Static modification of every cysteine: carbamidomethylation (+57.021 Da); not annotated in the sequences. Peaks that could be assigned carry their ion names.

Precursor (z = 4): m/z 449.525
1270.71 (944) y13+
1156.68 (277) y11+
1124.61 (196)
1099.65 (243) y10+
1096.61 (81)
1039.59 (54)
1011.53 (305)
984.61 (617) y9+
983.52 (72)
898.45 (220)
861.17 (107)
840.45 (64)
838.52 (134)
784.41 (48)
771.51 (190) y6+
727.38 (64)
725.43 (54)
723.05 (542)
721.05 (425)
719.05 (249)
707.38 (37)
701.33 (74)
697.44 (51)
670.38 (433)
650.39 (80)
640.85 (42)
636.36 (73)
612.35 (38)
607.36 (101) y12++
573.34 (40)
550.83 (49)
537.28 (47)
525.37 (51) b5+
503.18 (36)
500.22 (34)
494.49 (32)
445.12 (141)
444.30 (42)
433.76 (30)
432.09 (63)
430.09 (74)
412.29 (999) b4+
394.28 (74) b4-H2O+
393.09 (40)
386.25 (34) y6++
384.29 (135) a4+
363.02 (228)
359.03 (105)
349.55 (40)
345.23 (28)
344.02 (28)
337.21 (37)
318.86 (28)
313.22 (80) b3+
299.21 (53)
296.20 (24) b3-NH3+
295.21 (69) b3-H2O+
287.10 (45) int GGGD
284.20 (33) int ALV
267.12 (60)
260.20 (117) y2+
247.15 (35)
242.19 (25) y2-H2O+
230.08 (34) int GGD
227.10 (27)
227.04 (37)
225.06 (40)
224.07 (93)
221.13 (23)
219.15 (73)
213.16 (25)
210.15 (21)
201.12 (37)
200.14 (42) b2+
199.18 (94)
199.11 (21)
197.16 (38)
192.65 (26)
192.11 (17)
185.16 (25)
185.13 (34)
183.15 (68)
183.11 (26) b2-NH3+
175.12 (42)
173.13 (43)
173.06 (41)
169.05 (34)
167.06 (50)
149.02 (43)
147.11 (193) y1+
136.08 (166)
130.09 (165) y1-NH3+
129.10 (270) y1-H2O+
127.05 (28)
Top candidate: KALVIGGGDGGVLREILK [very high, 99%]
PTMs: none; Elemental formula: C80H143N23O23; Matched intensity: 45%; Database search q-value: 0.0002; Order taken from the database: K1-A2, G10-V12, L13-I16

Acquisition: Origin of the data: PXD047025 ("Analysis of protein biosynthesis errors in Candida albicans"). The sample material stems from Candida albicans. Proteins were digested with trypsin. The instrument was Q Exactive.